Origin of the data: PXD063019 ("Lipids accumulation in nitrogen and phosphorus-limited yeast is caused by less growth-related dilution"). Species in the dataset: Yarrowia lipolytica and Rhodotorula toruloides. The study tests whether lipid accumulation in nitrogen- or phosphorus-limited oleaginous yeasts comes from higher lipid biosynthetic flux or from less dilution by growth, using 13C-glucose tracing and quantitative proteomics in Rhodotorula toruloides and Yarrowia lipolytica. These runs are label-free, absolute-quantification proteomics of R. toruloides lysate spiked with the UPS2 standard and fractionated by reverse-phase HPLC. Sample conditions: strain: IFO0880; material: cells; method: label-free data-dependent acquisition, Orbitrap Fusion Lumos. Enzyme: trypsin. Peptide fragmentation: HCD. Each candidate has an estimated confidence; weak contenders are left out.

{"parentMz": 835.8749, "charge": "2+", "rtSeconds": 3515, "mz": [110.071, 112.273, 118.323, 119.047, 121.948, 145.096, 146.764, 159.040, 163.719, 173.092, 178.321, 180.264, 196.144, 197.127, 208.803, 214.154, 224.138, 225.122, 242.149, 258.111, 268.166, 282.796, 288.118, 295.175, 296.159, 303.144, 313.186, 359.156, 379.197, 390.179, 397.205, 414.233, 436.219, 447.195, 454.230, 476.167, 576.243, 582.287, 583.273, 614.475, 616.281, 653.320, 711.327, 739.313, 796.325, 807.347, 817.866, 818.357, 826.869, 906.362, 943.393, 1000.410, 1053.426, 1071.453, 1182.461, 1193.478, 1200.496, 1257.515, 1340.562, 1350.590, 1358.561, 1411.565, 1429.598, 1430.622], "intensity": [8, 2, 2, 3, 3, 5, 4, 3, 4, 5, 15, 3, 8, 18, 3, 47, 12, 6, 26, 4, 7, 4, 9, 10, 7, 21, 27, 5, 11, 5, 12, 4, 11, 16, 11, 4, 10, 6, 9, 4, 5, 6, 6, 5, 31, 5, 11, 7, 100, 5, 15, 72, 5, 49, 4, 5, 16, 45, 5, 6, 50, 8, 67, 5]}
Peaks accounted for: 303.144 is y2 +HF | 390.179 is y3 +S | 447.195 is y4 +G | 576.243 is y5 +E | 739.313 is y6 +Y | 796.325 is y7 +G | 943.393 is y8 +F | 1000.410 is y9 +G | 1071.453 is y10 +A | 1200.496 is y11 +E | 1257.515 is y12 +G | 1358.561 is y13 +T | 1429.598 is y14 +A | 242.149 is b2 +QL | 313.186 is b3 +A | 414.233 is b4 +T | 1053.426 is y10-18 | 1340.562 is y13-18 | 224.138 is b2-18 | 225.122 is b2-17 | 295.175 is b3-18 | 296.159 is b3-17 | 397.205 is b4-17 | 454.230 is b5-17 | 582.287 is b6-18 | 583.273 is b6-17 | 653.320 is b7-18 | 711.327 is b8-17 | 1350.590 is b14-18 | 214.154 is a2 | 826.869 is precursor-18(2+) | 145.096 is int. AT-28 | 173.092 is int. AT | 288.118 is int. TGE | 359.156 is int. ATGE | 110.071 is immonium H
Best hit: QLATGEAGFGYEGSHF 99%
Monoisotopic mass: 1669.7372 Da | Intensity explained: 82% | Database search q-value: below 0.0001